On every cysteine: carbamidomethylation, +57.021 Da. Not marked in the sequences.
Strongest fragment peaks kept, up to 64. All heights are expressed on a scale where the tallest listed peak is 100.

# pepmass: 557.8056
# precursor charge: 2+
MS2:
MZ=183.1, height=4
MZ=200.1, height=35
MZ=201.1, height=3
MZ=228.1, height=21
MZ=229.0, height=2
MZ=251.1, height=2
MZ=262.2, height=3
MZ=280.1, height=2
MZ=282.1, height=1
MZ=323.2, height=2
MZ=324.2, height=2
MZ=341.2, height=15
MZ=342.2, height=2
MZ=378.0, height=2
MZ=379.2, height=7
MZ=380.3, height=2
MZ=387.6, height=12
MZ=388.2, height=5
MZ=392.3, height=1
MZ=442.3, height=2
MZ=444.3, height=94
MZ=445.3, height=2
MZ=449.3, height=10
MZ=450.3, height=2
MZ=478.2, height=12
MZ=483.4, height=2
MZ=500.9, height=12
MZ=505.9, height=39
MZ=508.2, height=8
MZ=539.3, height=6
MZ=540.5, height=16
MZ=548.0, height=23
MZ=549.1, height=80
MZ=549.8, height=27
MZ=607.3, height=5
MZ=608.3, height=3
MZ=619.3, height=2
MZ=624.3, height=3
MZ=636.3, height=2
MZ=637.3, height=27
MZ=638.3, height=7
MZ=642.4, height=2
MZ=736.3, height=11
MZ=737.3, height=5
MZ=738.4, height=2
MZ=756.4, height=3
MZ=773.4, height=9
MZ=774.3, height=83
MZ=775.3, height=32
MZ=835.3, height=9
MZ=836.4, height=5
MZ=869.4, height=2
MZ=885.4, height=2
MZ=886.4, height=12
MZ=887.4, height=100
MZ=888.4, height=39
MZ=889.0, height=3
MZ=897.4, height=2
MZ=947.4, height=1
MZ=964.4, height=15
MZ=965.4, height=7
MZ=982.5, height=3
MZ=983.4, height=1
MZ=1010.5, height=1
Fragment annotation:
- 280.1: y2
- 379.2: y3
- 508.2: y4
- 637.3: y5
- 774.3: y6
- 387.6: y6++
- 887.4: y7
- 444.3: y7++
- 500.9: y8++
- 228.1: b2
- 341.2: b3
- 478.2: b4
- 607.3: b5
- 736.3: b6
- 835.3: b7
- 964.4: b8
- 262.2: y2-H2O
- 619.3: y5-H2O
- 756.4: y6-H2O
- 982.5: y8-H2O
- 200.1: a2
- 549.1: prec-H2O++
- 549.8: prec-NH3++
- 380.3: y3 M+1
- 638.3: y5 M+1
- 737.3: b6 M+1
- 775.3: y6 M+1
- 836.4: b7 M+1
- 888.4: y7 M+1
- 965.4: b8 M+1
Leading candidate: NIIHEEVEK[+4.0251] (0.99)
Mods: a SILAC label on K9; Molecular formula: C48H75[2H]4N13O17; Monoisotopic mass: 1113.5968 Da; Precursor error: -0.1 ppm; Share of listed intensity explained: 80%; Backbone bonds with an ion: 8 of 8; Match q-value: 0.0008; From protein: Interferon-induced GTP-binding protein Mx2 (MX2, P20592); Position in protein: 474-482; Observed mass: 1113.597 Da; Order not fixed by the main ion series: none

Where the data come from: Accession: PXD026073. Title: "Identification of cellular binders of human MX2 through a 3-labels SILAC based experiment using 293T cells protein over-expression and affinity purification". Organism: Homo sapiens. The sample: strain: 293T; material: cell lysate; extract: streptavidin affinity purification. The digest was prepared with trypsin. For these measurements the instrument was LTQ Orbitrap Velos. Fragment tolerance: 0.5 m/z.